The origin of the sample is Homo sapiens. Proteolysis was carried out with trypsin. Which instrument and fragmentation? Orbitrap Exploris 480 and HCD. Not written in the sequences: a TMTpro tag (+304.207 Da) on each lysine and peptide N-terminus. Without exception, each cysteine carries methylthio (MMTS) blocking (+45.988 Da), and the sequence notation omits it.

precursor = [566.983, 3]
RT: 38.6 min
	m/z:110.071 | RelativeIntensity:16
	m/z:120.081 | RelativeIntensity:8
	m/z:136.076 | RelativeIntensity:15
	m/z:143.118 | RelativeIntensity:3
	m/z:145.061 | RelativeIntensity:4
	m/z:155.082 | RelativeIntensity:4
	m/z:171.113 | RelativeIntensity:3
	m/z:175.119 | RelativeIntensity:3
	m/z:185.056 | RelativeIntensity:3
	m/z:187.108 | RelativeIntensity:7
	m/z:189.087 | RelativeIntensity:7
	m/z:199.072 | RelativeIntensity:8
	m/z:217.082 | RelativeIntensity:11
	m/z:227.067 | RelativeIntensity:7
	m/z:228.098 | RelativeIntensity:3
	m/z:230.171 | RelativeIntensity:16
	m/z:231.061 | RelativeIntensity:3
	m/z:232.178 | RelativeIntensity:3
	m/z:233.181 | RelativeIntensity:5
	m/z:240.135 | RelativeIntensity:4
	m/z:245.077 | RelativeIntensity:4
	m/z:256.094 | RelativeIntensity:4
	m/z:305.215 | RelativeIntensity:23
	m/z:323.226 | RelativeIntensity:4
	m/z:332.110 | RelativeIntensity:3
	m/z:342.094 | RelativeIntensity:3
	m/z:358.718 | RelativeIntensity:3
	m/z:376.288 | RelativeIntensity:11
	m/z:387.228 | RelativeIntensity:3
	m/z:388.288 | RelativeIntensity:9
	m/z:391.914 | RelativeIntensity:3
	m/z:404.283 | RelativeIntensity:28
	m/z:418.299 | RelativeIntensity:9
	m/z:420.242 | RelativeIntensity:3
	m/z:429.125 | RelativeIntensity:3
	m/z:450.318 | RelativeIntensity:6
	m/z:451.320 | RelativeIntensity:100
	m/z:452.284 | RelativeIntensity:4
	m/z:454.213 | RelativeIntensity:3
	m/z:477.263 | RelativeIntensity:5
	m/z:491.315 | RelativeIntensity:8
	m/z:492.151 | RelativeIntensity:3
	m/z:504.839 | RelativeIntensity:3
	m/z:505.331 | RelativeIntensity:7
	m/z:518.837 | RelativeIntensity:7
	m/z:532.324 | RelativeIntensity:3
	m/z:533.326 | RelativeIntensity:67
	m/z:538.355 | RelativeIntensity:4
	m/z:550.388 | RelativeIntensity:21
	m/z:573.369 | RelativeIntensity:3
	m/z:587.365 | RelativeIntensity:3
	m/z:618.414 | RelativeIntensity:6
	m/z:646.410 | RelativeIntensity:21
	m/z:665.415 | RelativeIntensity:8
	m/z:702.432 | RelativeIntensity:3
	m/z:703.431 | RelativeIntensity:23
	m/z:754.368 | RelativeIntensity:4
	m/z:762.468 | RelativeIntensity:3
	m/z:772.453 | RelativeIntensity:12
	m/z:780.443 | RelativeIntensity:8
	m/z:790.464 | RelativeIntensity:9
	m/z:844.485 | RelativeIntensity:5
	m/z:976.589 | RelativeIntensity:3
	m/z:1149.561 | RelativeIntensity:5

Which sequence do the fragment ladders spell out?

Neutral mass 1697.927 Da (precursor m/z 566.983, 3+).

y-ion series, C-terminus onward, starting at 19.018 (water plus a proton):
y1 451.320: +432.302 = K(+304.21)
y2 550.388: +99.068 = V
y3 665.415: +115.027 = D
y4 780.443: +115.028 = D
Mass difference, last y ion to MH+: 918.49 = a gap that this step does not resolve

Start at 1.007 (a proton) and follow the b series from the N-terminus:
b1 404.283: +403.276 = V with the terminal +304.21
b2 533.326: +129.043 = E
b3 646.410: +113.084 = L/I
b4 703.431: +57.021 = G
b5 790.464: +87.033 = S
b(n) 1149.561: +359.097 = a gap that this step does not resolve
Remaining mass between the last b ion and MH+ - H2O: 531.36 = a gap that may be K(+304.21) + V (this step gives no order)

Given the precursor mass, the b ion at 790.464 and the y ion at 780.443 break bonds that are 129.03 apart: E

The peptide comes out as VELGSEDDVK, calculated mass 1697.933 Da. The steps do not tell L from I, so the letters chosen there are not shown by the ladders.

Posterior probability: 99%
Fragment matches:
  143.12 internal-LG-CO
  145.06 internal-GS
  171.11 internal-LG
  189.09 internal-SE-CO
  199.07 internal-SE-H2O
  217.08 internal-SE
  227.07 internal-ED-H2O
  231.06 internal-DD
  245.08 internal-ED
  305.22 tag ion
  332.11 internal-SED
  376.29 a1+
  404.28 b1+
  451.32 y1+
  505.33 a2+
  533.33 b2+
  550.39 y2+
  618.41 a3+
  646.41 b3+
  665.42 y3+
  703.43 b4+
  762.47 a5+
  772.45 b5-H2O+
  780.44 y4+
  790.46 b5+
  1149.56 b8+